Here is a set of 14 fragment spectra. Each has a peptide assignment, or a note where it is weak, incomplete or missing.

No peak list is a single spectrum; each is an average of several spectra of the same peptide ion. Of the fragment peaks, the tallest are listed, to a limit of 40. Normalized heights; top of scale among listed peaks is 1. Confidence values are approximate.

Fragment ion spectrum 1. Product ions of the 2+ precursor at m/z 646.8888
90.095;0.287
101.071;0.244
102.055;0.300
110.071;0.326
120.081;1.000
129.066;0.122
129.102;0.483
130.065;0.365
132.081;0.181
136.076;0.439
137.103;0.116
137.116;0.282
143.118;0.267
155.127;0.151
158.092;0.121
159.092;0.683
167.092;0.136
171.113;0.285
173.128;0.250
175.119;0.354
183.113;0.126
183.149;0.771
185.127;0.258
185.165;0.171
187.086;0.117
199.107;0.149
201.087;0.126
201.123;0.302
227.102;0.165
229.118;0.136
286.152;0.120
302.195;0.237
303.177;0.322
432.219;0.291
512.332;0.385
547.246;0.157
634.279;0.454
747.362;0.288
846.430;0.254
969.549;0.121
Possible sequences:
1. LPIVEQTPLFK(+8), very likely, 90%
Residues whose order the peaks leave open: L1-I3, V4-T7, P8-L9
Fragment ions: 120.081 -> imm F; 183.149 -> a2; 512.332 -> y4; 102.055 -> imm E; 137.116 -> y1-H2O; 101.071 -> imm Q; 302.195 -> y2; 155.127 -> y1; 969.549 -> y8

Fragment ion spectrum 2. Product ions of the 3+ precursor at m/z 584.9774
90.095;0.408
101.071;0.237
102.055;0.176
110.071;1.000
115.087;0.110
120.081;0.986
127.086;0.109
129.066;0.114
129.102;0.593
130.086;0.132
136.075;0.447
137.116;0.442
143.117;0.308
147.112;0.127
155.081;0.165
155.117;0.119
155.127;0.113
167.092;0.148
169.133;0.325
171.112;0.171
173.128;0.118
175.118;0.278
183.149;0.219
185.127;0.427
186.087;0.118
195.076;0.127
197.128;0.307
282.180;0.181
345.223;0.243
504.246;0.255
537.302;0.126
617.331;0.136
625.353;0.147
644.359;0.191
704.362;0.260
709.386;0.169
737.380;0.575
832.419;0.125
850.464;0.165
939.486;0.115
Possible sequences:
1. VVR(+10)GDAELAQSISMTR(+10), near certain, 99%
Residues whose order the peaks leave open: V1-D5, A6-E7, S13-T15
Fragment ions: 737.380 -> b7; 185.127 -> y1; 704.362 -> y6; 504.246 -> y4; 101.071 -> imm Q; 102.055 -> imm E; 709.386 -> a7; 850.464 -> b8; 617.331 -> y5; 537.302 -> b5; 832.419 -> y7

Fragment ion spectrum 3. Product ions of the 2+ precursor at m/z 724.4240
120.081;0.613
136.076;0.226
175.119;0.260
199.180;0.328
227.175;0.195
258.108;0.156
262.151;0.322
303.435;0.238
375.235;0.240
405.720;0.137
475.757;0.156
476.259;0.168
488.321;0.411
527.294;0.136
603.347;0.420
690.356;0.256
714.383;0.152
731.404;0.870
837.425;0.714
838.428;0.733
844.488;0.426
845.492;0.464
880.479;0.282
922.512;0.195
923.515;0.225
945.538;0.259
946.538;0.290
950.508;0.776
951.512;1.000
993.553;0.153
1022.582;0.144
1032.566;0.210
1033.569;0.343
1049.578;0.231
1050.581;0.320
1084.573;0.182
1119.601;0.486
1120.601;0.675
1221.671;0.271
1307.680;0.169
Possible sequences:
1. ILDLIW(kyn)ETLTVK, likely, 75%
2. ILDIIPETLHQR, long shot, 15%
The fragments do not clearly separate these candidates.
Fragment ions for the leading candidate: 199.180 -> a2; 880.479 -> y7; 1221.671 -> y10; 227.175 -> b2; 993.553 -> y8

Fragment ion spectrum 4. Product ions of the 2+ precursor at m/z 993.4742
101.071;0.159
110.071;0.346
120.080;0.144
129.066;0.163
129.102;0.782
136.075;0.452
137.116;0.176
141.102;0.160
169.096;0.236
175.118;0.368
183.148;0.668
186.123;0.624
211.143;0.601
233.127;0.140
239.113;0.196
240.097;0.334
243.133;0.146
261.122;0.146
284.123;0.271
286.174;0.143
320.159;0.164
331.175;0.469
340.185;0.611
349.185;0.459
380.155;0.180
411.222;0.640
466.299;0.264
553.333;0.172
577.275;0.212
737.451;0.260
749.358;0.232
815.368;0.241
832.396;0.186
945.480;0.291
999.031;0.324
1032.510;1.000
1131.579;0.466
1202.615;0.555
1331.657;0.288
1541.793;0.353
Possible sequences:
1. QQASLEEQ(deam)N(deam)NDALSPAIR, long shot, 15%
2. QQASLEEQ(deam)NN(deam)DALSPAIR, long shot, 15%
3. QQASLEEQN(deam)N(deam)DALSPAIR, long shot, 5%
4. another sequence or form, likely, 65%
Too few site-determining ions to place the modification firmly.
Fragment ions for the leading candidate: 175.118 -> y1; 240.097 -> b2-NH3; 239.113 -> b2-H2O; 101.071 -> a1

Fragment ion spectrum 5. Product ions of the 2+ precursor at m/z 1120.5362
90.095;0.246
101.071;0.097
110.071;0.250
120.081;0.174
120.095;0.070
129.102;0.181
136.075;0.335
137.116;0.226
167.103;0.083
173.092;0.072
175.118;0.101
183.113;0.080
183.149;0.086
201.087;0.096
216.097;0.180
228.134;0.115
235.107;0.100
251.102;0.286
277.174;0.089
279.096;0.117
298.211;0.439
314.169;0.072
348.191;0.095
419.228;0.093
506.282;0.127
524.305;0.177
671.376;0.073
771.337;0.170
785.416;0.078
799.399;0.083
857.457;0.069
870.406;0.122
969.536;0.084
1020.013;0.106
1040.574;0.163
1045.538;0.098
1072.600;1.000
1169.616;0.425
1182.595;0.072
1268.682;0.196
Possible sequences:
1. DYTDGM(cam)K(cam)VEALANFPIER(cam), long shot, 20%
2. DYTDGM(cam)KVEALANFPIE(cam)R(cam), long shot, 5%
3. DYTDGMK(cam)VEALANFPIE(cam)R(cam), long shot, 5%
4. DYTD(cam)GM(cam)KVEALANFPIER(cam), long shot, 5%
5. another sequence or form, likely, 65%
Too few site-determining ions to place the modification firmly.
Fragment ions for the leading candidate: 136.075 -> imm Y; 251.102 -> a2; 120.081 -> imm F; 279.096 -> b2

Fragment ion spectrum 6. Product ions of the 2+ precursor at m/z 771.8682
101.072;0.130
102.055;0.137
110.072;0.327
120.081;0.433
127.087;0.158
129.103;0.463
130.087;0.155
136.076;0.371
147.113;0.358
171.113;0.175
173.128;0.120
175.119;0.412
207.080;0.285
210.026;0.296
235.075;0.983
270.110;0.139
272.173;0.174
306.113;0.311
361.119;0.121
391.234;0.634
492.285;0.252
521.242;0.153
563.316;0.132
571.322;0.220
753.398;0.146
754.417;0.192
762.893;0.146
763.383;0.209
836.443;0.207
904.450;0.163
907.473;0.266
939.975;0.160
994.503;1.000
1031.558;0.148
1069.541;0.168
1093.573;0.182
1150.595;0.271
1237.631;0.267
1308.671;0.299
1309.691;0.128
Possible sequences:
1. AM(diox)ASGVSAC(cam)LATPFK, near certain, 99%
Residues whose order the peaks leave open: A1-M2, C9-L10, P13-F14
Fragment ions: 994.503 -> y9; 235.075 -> b2; 391.234 -> y3; 129.103 -> y1-H2O; 120.081 -> imm F; 147.113 -> y1; 306.113 -> b3; 1308.671 -> y13; 207.080 -> a2; 1150.595 -> y11; 1237.631 -> y12; 907.473 -> y8; 492.285 -> y4; 836.443 -> y7; 1093.573 -> y10; 130.087 -> y1-NH3; 563.316 -> y5; 1309.691 -> y13 13C

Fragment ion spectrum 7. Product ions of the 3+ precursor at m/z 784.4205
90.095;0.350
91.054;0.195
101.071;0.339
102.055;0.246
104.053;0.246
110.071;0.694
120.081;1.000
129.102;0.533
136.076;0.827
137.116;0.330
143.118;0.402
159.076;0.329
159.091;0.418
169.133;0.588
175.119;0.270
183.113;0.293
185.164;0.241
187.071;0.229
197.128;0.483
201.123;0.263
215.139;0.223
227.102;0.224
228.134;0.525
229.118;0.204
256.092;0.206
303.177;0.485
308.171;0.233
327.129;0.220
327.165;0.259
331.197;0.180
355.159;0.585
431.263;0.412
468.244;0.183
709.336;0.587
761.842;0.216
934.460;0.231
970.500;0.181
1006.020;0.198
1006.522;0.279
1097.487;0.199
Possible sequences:
1. GAVLASEQALR(+10)EAGIELSDFVR(+10), toss-up, 60%
2. another sequence or form, toss-up, 40%
Fragment ions: 120.081 -> imm F; 228.134 -> b3; 431.263 -> y3; 101.071 -> a2; 1006.522 -> y18^2 13C; 102.055 -> imm E; 308.171 -> y5-H2O^2; 1006.020 -> y18^2; 970.500 -> y17^2

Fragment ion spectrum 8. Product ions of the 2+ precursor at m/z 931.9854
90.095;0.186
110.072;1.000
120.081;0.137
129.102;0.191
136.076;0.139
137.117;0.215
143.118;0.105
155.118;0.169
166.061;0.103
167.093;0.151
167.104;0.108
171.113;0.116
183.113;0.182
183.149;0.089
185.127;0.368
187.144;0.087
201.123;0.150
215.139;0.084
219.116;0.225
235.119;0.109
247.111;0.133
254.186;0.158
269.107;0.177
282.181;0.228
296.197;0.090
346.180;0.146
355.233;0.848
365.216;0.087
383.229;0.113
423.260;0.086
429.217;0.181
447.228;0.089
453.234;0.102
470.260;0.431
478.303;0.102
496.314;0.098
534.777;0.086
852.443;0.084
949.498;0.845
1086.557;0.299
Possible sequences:
1. YAAEHNIIVVAPDTSPR(+10), very likely, 90%
Residues whose order the peaks leave open: Y1-V9, V10-D13, T14-S15
Fragment ions: 110.072 -> imm H; 470.260 -> y4; 185.127 -> y1; 282.181 -> y2; 136.076 -> imm Y; 453.234 -> y4-NH3; 852.443 -> y8

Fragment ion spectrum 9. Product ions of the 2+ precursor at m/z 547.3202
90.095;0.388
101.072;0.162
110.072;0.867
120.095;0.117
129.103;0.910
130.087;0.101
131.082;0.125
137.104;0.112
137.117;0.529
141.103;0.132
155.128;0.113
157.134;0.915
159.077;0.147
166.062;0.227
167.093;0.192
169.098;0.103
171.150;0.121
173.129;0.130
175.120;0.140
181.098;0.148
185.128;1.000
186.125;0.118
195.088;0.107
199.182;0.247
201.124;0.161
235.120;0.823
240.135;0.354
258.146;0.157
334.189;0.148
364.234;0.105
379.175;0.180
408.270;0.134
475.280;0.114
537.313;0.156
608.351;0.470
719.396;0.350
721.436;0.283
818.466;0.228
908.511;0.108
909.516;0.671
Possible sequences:
1. AISTIAESK(+8)R(+10), near certain, 99%
Residues whose order the peaks leave open: A1-I2, S3-T4, S8-K9
Fragment ions: 185.128 -> b2; 157.134 -> a2; 909.516 -> b9; 608.351 -> y5; 721.436 -> y6; 537.313 -> y4; 408.270 -> y3

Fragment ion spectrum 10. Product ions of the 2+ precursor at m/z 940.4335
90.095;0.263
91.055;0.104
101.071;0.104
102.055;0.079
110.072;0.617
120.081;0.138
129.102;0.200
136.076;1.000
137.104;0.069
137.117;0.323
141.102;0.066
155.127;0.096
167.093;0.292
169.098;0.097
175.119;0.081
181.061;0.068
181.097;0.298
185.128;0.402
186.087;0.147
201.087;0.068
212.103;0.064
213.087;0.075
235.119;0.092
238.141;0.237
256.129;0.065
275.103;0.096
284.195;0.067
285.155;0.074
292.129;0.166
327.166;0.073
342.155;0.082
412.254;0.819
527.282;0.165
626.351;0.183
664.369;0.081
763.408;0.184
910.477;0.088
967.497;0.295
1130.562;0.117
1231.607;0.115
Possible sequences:
1. YQNNETYGFHVDGAVR(+10), near certain, 99%
Residues whose order the peaks leave open: Y1-Q2, N3-E5, G13-A14
Fragment ions: 136.076 -> imm Y; 412.254 -> y4; 110.072 -> imm H; 185.128 -> y1; 967.497 -> y9; 763.408 -> y7; 626.351 -> y6; 292.129 -> b2; 527.282 -> y5; 120.081 -> imm F; 1130.562 -> y10; 1231.607 -> y11; 101.071 -> imm Q; 275.103 -> b2-NH3; 910.477 -> y8; 342.155 -> GFH internal; 102.055 -> imm E; 284.195 -> y2

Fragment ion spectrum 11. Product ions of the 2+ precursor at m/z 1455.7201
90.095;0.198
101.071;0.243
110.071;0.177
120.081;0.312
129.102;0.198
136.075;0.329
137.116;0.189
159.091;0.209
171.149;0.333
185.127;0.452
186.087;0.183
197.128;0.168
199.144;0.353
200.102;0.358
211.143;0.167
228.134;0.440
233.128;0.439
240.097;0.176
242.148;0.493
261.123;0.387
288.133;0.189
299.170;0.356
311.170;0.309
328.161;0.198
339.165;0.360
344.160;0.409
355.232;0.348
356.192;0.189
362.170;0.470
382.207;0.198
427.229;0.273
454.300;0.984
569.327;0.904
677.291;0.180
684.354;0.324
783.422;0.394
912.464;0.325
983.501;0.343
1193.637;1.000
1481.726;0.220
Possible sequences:
1. VVAQGAPYTWENLC(cam)QPLAEVDDVLGR(+10), very likely, 90%
Residues whose order the peaks leave open: A3-L13, C14-Q15, P16-L17
Fragment ions: 1193.637 -> y11; 454.300 -> y4; 569.327 -> y5; 242.148 -> y2; 362.170 -> PYT internal; 185.127 -> y1; 228.134 -> NL internal; 233.128 -> PY-CO internal; 344.160 -> PYT-H2O internal; 783.422 -> y7; 261.123 -> PY internal; 200.102 -> AQ internal; 299.170 -> VAQ internal; 199.144 -> b2; 355.232 -> y3; 983.501 -> y9; 171.149 -> a2; 136.075 -> imm Y; 912.464 -> y8; 684.354 -> y6; 101.071 -> imm Q; 1481.726 -> y13; 159.091 -> imm W; 328.161 -> AQGA internal; 288.133 -> TW internal; 356.192 -> VAQG internal; 186.087 -> QG internal; 677.291 -> PYTWE internal; 211.143 -> PL internal

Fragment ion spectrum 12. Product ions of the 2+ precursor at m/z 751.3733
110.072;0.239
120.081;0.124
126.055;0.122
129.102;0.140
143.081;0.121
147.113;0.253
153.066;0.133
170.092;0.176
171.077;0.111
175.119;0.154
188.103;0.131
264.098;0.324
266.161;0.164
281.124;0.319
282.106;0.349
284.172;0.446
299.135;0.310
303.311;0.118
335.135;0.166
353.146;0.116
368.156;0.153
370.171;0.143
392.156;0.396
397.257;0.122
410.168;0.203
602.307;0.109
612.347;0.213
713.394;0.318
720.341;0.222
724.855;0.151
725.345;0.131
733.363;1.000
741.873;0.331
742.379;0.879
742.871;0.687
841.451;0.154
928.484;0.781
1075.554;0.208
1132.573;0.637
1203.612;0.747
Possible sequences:
1. (ac)-QQAGFSQTSQIHK, near certain, 99%
Residues whose order the peaks leave open: S9-Q10
Fragment ions: 928.484 -> y8; 1203.612 -> y11; 1132.573 -> y10; 284.172 -> y2; 282.106 -> b2-NH3; 281.124 -> b2-H2O; 713.394 -> y6; 299.135 -> b2; 147.113 -> y1; 110.072 -> imm H; 612.347 -> y5; 1075.554 -> y9; 410.168 -> b4-NH3; 266.161 -> y2-H2O; 841.451 -> y7; 370.171 -> b3; 129.102 -> y1-H2O; 120.081 -> imm F; 397.257 -> y3; 143.081 -> a1; 353.146 -> b3-NH3; 171.077 -> b1; 602.307 -> y11^2

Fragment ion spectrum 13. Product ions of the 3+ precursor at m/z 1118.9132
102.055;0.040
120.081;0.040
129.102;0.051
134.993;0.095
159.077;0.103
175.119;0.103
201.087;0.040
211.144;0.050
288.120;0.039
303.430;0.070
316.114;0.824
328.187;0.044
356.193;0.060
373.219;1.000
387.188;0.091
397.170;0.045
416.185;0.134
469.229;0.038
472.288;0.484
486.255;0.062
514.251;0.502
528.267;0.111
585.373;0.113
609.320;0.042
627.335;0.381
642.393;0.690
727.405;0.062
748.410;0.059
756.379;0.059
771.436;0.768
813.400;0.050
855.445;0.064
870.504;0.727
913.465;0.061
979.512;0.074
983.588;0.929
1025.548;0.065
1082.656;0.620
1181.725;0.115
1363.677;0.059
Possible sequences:
1. DVLM(ox)EEIIANYHANTKDAEVVLVEGLVPTR, very likely, 90%
Residues whose order the peaks leave open: D1-L3, M4-E19, P28-T29
Fragment ions: 373.219 -> y3; 983.588 -> y9; 316.114 -> DAE internal; 771.436 -> y7; 870.504 -> y8; 642.393 -> y6; 1082.656 -> y10; 472.288 -> y4; 1181.725 -> y11; 585.373 -> y5; 175.119 -> y1; 356.193 -> y3-NH3; 328.187 -> b3; 102.055 -> imm E; 201.087 -> AE internal

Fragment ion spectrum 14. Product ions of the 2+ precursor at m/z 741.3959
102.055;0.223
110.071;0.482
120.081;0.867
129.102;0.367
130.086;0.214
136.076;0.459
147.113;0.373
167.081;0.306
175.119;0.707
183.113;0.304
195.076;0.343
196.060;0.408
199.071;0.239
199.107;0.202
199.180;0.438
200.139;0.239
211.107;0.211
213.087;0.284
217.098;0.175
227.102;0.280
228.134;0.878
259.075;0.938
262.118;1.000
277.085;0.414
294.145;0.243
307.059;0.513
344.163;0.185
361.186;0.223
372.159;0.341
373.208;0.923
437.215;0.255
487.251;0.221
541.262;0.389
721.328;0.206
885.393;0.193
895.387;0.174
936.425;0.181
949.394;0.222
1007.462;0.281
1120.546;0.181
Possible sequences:
1. INISYDTTNISIK, toss-up, 60%
2. another sequence or form, toss-up, 40%
Fragment ions: 228.134 -> b2; 136.076 -> imm Y; 147.113 -> y1; 129.102 -> y1-H2O; 200.139 -> a2; 130.086 -> y1-NH3; 211.107 -> b2-NH3

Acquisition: The sample was sourced from Escherichia coli. Fragmented by HCD.